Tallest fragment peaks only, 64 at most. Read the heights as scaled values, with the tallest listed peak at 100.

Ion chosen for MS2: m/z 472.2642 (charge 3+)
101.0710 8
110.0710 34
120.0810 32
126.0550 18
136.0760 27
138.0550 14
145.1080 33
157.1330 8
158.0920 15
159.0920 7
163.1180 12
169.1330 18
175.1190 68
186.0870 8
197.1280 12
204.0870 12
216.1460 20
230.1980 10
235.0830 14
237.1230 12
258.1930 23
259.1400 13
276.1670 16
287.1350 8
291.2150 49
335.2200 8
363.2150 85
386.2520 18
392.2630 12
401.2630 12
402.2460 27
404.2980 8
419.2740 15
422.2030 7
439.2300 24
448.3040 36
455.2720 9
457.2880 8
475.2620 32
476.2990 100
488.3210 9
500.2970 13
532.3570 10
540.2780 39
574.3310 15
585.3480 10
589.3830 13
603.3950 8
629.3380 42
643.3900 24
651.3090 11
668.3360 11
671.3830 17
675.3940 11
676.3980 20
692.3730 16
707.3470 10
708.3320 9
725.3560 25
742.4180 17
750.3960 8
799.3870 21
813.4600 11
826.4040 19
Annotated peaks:
- 476.2990: b3
- 363.2150: b2
- 175.1190: y1
- 540.2780: y4
- 448.3040: a3
- 145.1080: tag ion
- 120.0810: Imm-F
- 136.0760: Imm-Y
- 725.3560: y6
- 439.2300: y3
- 216.1460: b1
- 826.4040: y7
- 276.1670: y2
- 158.0920: y1-NH3
- 259.1400: y2-NH3
- 589.3830: b4
- 668.3360: y5
- 651.3090: y5-NH3
- 707.3470: y6-H2O
- 708.3320: y6-NH3
- 287.1350: TGQ internal
- 335.2200: a2
- 101.0710: Imm-Q
- 186.0870: GQ internal
- 422.2030: y3-NH3
Leading candidate: (itraq4)-AFIITGQTYTR
Probability correct: 99%
Modifications: an iTRAQ 4-plex tag on the N-terminus; Precursor mass error: -2.1 ppm; Explained intensity: 50%; Protein's organism: Mus musculus; Neutral mass: 1413.771 Da; Order not fixed by the main ion series: none

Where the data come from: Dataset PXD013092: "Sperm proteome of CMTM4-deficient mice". Origin (species): Mus musculus. Sample conditions: material: sperm; itraq mix: Cmtm4 knockout and wild type. The protease used was trypsin. Instrument = Q Exactive.